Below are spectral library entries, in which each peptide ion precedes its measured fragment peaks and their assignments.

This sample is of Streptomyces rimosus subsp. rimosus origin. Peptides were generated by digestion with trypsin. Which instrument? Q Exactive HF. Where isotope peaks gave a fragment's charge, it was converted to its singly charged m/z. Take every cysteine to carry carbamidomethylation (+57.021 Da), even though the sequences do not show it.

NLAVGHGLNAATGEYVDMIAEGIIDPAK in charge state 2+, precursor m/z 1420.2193
200.140 <41> (a2)
201.124 <37> (y2-17)
228.136 <117> (b2)
233.679 <35>
233.722 <32>
240.098 <40>
299.172 <157> (b3)
313.187 <35>
315.203 <793> (y3)
318.147 <60>
367.236 <37>
415.236 <56>
430.232 <127> (y4)
543.316 <81> (y5)
580.928 <48>
590.264 <45>
592.323 <141> (b6)
630.363 <81>
649.342 <90> (b7)
667.400 <47>
713.418 <176> (y7)
762.425 <74> (b8)
788.399 <41>
841.929 <56>
842.438 <99>
876.468 <65> (b9)
913.511 <117> (y9)
914.483 <45>
947.502 <79> (b10)
1018.546 <103> (b11)
1113.540 <51>
1119.587 <81> (b12)
1157.627 <120> (y11)
1188.600 <47>
1193.601 <49>
1221.617 <57> (y24(2+))
1232.615 <52>
1258.639 <49>
1272.670 <46> (y12)
1305.661 <97> (b14)
1307.644 <49>
1402.706 <52>
1411.713 <132> (parent-17(2+))
1428.720 <50>
1468.731 <125> (b15)
1535.753 <63>
1656.844 <51>
1682.824 <63> (b17)
1892.909 <54> (y18)
2248.082 <68> (y22)
2249.131 <61>
2298.157 <65>
2526.229 <117>
2838.455 <1000>
Match probability: 0.99

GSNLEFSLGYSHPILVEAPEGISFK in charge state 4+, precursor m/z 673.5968
185.166 <35>
191.087 <25>
199.108 <57> (int PE-28)
200.140 <43> (int NL-28)
201.124 <42> (int SL)
207.113 <27>
211.145 <43> (int PI)
215.140 <31> (int LE-28)
227.103 <51> (int PE)
228.135 <46> (int NL)
229.119 <33> (int VE)
231.113 <24> (a3)
243.133 <28> (int LE)
249.124 <27>
256.166 <28>
258.146 <41> (int SLG)
259.105 <109> (b3)
284.125 <53> (int PEG)
294.182 <50> (y2)
344.194 <51> (a4)
357.179 <30> (int NLE)
369.214 <29>
372.189 <52> (b4)
381.214 <123> (y3)
397.211 <29> (int VEAP)
501.230 <48> (b5)
551.323 <198> (y5)
613.294 <29>
645.294 <29>
648.309 <26>
656.332 <28>
662.352 <48> (y6-18)
680.365 <154> (y6)
683.375 <27>
727.484 <24>
759.406 <37> (y7-18)
768.408 <90>
777.417 <1000> (y7)
826.559 <56>
848.453 <164> (y8)
867.480 <29>
881.488 <24>
888.450 <29>
968.520 <51>
977.497 <89> (y9)
996.521 <90>
1002.512 <31>
1067.571 <59>
1098.591 <26>
1115.588 <68>
1131.569 <28>
1196.640 <41>
1214.665 <33>
1244.628 <38>
1343.712 <34>
1344.694 <34>
1347.657 <126>
1399.790 <33> (y13)
1478.819 <35>
1508.823 <64>
1579.862 <81>
1692.947 <51>
1821.002 <85>
1843.965 <56> (y17)
Match probability: 0.99

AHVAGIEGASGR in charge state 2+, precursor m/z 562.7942
84.081 <43>
86.097 <73> (Imm-L/I)
101.071 <19>
106.047 <13>
110.072 <208> (Imm-H)
112.087 <19> (Imm-R-17)
120.081 <40>
129.103 <63>
130.086 <13>
136.086 <35>
138.066 <17>
147.113 <40>
157.108 <12> (y1-18)
158.092 <32> (y1-17)
164.082 <13>
166.062 <105>
169.098 <19>
171.113 <41> (int VA)
175.119 <159> (y1)
181.109 <150> (a2)
183.149 <13>
191.088 <61>
192.077 <173>
205.065 <17>
209.104 <1000> (b2)
209.137 <43>
218.149 <27>
221.105 <11>
231.116 <24>
232.139 <13> (y2)
235.120 <12>
237.135 <47> (int HV)
244.165 <16>
246.155 <15>
266.123 <15>
274.188 <31>
280.175 <15> (a3)
290.163 <41> (b3-18)
302.145 <13> (y3-17)
308.172 <390> (b3)
319.172 <12> (y3)
331.232 <11>
332.237 <13>
336.165 <44>
379.206 <41> (b4)
436.229 <24> (b5)
447.232 <109> (y5)
463.744 <21>
499.304 <43>
544.286 <13>
559.254 <12> (y6-17)
576.278 <51> (y6)
689.353 <37> (y7)
746.380 <301> (y8)
800.385 <13> (y9-17)
817.418 <693> (y9)
896.491 <11>
898.476 <12> (y10-18)
916.486 <610> (y10)
1023.532 <29>
1053.549 <124> (y11)
1089.547 <84>
1106.551 <31>
1123.589 <582>
Match probability: 0.99

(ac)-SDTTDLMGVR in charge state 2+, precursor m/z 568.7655
84.045 <63>
84.082 <50>
86.097 <693> (Imm-L/I)
88.040 <67> (Imm-D)
101.072 <63>
102.056 <81> (a1)
110.072 <224>
115.087 <67>
120.081 <199>
129.103 <84>
136.076 <104>
147.113 <56>
155.118 <59>
159.092 <82>
169.098 <43>
171.150 <138>
175.120 <197> (y1)
183.113 <66>
185.165 <135>
197.129 <44>
199.181 <102>
201.124 <66>
212.104 <63>
213.160 <43>
219.080 <46>
227.066 <50> (b2-18)
237.124 <229>
251.151 <47>
255.146 <98>
265.119 <165>
272.174 <92>
297.157 <104>
314.151 <96>
331.210 <60> (y3)
336.156 <138>
340.193 <49>
341.146 <49>
359.172 <256>
368.161 <112>
394.210 <1000>
422.203 <254>
427.237 <123>
439.234 <47>
460.254 <46>
462.251 <79> (y4)
472.294 <102>
484.257 <81>
496.253 <121>
523.267 <44>
541.278 <270>
551.262 <93>
573.337 <149>
575.336 <98> (y5)
601.331 <62>
686.420 <51>
687.423 <87>
690.364 <112> (y6)
791.408 <95> (y7)
800.507 <67>
871.546 <120>
909.434 <67>
923.474 <55>
1022.497 <111>
1135.581 <48>
Match probability: 0.99